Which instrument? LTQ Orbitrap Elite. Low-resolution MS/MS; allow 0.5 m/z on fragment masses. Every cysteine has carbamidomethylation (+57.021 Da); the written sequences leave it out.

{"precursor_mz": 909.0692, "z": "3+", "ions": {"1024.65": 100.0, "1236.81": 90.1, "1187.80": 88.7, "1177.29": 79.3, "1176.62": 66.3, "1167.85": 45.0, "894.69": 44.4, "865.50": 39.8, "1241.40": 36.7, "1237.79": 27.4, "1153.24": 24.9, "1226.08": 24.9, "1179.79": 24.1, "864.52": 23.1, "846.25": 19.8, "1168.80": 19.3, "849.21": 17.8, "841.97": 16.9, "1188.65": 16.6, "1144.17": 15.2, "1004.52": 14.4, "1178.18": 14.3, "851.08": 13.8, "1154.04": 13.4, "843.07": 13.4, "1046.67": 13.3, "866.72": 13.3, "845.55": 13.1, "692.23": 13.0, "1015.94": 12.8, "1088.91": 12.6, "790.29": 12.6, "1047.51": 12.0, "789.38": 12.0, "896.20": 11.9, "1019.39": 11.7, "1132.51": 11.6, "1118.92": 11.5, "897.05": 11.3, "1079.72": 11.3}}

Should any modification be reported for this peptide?
Yes - phosphorylation on S3.

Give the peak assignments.
y6 790.29 | y8 1004.52 | b9-H3PO4 1019.39 | y18++ 1088.91 | y9 1132.51 | y19++ 1153.24 | b19++ 1167.85 | b20-H3PO4++ 1176.62 | y20-H3PO4++ 1187.80 | y20++ 1236.81 | b21-H3PO4++ 1241.40

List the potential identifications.
RPS(+79.97)EEPEPDYEAIQTLNREDEK
Probability correct: 85%
Alternatives: RPSEEPEPDYEAIQT(+79.97)LNREDEK 10%